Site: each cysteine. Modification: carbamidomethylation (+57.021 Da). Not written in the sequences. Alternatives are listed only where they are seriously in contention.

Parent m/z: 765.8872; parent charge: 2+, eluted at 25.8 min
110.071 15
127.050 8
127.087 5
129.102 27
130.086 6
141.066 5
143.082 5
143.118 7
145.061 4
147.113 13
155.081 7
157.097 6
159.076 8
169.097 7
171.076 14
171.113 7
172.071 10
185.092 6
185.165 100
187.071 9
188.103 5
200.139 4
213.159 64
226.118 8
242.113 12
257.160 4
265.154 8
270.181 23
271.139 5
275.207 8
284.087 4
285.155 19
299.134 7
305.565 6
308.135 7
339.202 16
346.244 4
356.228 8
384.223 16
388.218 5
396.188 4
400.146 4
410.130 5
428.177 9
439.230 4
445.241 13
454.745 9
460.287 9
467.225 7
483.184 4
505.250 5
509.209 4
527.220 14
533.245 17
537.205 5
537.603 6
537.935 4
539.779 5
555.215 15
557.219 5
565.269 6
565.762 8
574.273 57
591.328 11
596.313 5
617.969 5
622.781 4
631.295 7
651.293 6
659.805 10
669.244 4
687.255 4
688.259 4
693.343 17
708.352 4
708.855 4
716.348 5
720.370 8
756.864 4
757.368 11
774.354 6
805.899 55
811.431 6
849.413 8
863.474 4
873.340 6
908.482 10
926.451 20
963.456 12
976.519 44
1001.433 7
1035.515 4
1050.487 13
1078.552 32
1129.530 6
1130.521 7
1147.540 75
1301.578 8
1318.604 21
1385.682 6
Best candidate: VLGNPSNEEMNAKK
Chance of being right: 0.90
Close rivals: none in contention
Modified residues: none | Calculated mass: 1529.7508 Da | Precursor error: +5.9 ppm | Bond coverage: 13 of 13 | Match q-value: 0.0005 | Protein match: Myosin light chain 1/3, skeletal muscle isoform (Myl1, P05977) | Organism: Mus musculus | Neutral mass: 1529.760 Da | Stretches of unproven order: none
Marked peaks:
ion	m/z
y1	147.113
y2	275.207
y3	346.244
y4	460.287
y5	591.328
y6	720.370
y7	849.413
y8	963.456
y9	1050.487
y10	1147.540
y10++	574.273
y11++	631.295
y12	1318.604
y12++	659.805
y13++	716.348
b2	213.159
b3	270.181
b4	384.223
y1-H2O	129.102
y1-NH3	130.086
y10-H2O	1129.530
y10-NH3	1130.521
y10-H2O++	565.269
y10-NH3++	565.762
y11-NH3++	622.781
y12-NH3	1301.578
y12-NH3++	651.293
a2	185.165
a4	356.228
precursor-NH3++	757.368
LG-CO internal	143.118
PS-CO internal	157.097
LG internal	171.113
GN internal	172.071
PS internal	185.092
AK internal	200.139
LGN internal	285.155
NPS internal	299.134
PSNE internal	428.177
PSNEE internal	557.219
PSNEEM internal	688.259

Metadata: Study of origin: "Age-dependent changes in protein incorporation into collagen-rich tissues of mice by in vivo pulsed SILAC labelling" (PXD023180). organism=Mus musculus. Male mice were fed a heavy-lysine SILAC diet for 3-week pulses at different ages (weaning to 7 weeks, with or without a 3-week light chase; 12–15 weeks; 42–45 weeks). The study measured new protein incorporation into cartilage, bone, skin and plasma to follow proteome turnover during skeletal growth and ageing. The sample: treatment: pulsed SILAC heavy lysine diet. The protease used was trypsin. Fragmentation was done with HCD.